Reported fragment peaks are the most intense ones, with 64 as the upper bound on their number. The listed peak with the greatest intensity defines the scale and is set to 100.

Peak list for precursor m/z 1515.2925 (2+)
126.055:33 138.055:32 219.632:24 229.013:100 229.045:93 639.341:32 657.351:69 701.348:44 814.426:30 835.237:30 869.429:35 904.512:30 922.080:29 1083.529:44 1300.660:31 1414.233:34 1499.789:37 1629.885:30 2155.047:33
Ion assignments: b6-18 = 639.34, b6 = 657.35, int PEFVDI = 701.35, b8 = 869.43, b10 = 1083.53, b25^2 = 1300.66, b14 = 1499.79, y16 = 1629.89
Match: KELASQPDVDGFLVGGASLKPEFVDIINA - 0.60

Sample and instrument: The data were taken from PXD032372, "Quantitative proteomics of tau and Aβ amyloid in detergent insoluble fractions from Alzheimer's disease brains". The sample is from Homo sapiens. Recorded for this sample: material: frontal cortex; clinical group: Alzheimer's disease. Digestion of the proteins employed Lys-N. The instrument was Orbitrap Eclipse, and the fragmentation method was HCD.